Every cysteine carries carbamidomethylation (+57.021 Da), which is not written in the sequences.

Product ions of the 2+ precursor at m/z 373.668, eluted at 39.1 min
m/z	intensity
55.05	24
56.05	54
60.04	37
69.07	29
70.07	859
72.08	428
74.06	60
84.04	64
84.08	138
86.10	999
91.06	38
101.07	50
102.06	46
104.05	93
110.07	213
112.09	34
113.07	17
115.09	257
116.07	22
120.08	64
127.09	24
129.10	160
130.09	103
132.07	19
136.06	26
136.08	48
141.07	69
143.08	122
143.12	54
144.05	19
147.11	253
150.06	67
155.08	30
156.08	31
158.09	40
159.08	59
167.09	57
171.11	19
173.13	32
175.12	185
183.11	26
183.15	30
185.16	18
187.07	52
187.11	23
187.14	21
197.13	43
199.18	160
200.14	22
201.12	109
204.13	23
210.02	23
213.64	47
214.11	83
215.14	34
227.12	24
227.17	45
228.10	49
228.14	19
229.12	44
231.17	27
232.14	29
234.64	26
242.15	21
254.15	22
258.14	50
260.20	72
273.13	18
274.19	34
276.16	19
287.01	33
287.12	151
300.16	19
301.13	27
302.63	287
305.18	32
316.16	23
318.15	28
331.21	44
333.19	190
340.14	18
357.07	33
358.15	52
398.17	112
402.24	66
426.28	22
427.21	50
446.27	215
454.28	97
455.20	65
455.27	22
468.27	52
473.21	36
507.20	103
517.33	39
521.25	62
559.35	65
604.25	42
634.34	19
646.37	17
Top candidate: not identified
Observed mass: 745.321 Da

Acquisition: Sample organism: Mus musculus. Experimental condition: genotype: wild type. Enzymatic digestion was performed using trypsin. Peptides were fragmented with HCD and the spectra were recorded on Q Exactive Plus.